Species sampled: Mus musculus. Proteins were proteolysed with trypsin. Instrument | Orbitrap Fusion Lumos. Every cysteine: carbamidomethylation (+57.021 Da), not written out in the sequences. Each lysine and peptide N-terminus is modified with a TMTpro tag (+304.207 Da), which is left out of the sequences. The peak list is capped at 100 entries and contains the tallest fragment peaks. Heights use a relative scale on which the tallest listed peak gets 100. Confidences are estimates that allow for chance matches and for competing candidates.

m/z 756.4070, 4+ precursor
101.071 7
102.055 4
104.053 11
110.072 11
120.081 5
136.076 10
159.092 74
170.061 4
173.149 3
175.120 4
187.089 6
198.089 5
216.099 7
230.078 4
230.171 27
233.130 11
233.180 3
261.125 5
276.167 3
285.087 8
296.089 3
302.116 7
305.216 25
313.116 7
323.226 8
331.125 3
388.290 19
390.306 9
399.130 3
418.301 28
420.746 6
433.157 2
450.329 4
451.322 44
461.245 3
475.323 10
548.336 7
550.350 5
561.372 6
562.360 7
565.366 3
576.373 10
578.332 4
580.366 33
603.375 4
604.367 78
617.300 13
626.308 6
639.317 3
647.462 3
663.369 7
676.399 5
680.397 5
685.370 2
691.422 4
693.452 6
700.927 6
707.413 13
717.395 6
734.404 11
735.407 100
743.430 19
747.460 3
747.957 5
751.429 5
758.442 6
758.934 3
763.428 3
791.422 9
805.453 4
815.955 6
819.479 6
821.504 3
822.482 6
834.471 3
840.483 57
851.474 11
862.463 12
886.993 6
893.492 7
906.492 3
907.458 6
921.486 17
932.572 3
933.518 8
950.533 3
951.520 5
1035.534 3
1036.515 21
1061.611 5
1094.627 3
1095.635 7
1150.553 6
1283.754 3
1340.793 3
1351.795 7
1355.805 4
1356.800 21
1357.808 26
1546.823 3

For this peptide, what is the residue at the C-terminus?
K (lysine).

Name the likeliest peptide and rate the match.
LGEMWNNTAADDKQPYEK
Probability correct: 0.90

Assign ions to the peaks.
101.071 imm Q; 102.055 imm E; 104.053 imm M; 136.076 imm Y; 159.092 imm W; 198.089 NT-H2O internal; 216.099 NT internal; 233.130 PY-CO internal; 261.125 PY internal; 305.216 intact tag; 390.306 a1; 418.301 b1; 420.746 y4++; 451.322 y1; 475.323 b2; 548.336 DK internal; 561.372 KQ internal; 562.360 y2-H2O; 576.373 a3; 580.366 y2; 604.367 b3; 663.369 DDK internal; 676.399 DKQ internal; 700.927 y6++; 707.413 a4; 717.395 b4-H2O; 734.404 ADDK internal; 735.407 b4; 743.430 y3; 758.442 y7++; 791.422 DDKQ internal; 815.955 y8++; 840.483 y4; 851.474 y9++; 886.993 y10++; 893.492 a5; 921.486 b5; 950.533 y5-H2O; 951.520 y5-NH3; 1035.534 b6

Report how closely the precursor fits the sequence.
The error is +10.0 ppm, given a calculated m/z of 756.3995.

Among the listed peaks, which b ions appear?
b1, b2, b3, b4, b5 and b6.

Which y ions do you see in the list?
y1, y2, y3, y4, y6, y7, y8, y9 and y10.